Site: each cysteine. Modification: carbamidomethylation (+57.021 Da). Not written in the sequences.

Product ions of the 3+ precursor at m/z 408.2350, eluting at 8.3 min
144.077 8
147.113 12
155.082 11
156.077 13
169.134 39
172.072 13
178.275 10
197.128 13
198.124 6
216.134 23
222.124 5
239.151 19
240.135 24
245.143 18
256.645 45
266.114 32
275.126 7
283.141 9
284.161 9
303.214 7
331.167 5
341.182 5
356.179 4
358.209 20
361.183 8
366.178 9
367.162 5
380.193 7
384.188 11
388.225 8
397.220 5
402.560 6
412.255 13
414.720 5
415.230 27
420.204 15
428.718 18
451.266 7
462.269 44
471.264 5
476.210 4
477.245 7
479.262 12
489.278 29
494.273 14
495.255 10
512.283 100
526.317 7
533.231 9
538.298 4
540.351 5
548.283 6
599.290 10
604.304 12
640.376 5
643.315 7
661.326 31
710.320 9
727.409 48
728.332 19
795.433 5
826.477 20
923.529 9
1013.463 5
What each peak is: y5 (512.283); y7 (727.409); y5²⁺ (256.645); y9²⁺ (462.269); int(PV-CO) (169.134); y4 (415.230); b4-NH3²⁺ (240.135); int(SK) (216.134); y8 (826.477); y3 (358.209); b1 (172.072); int(PV) (197.128); int(KPVS) (412.255); y1 (147.113); b4-NH3 (479.262); int(PG) (155.082); y5-NH3 (495.255); y9 (923.529); b2-NH3 (283.141); int(PGPN) (366.178); int(PVS) (284.161); a1 (144.077); b3-NH3 (380.193); y10²⁺ (526.317); int(SK-H2O) (198.124); parent-NH3³⁺ (402.560); y3-NH3 (341.182); y6 (640.376); b3 (397.220)
Plausible peptides:
* (+43.01)-QKPVSKPGPNK | 85%
Mods: carbamylation on the N-terminus
Molecular formula: C53H91N17O16
Theoretical neutral mass: 1221.6830 Da
Error: +0.2 ppm
Matched intensity: 60%
Backbone bonds with an ion: 9 of 10
Protein's organism: Homo sapiens
Neutral mass: 1221.683 Da
Order taken from the database: P9-N10

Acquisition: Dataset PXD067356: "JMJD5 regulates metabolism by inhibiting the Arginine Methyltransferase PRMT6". The study covers Homo sapiens and Mus musculus. Sample details: genotype: JMJD5 catalytically dead mutant. Proteins were subjected to digestion with trypsin. Fragmentation by HCD; spectra measured on Orbitrap Fusion Lumos.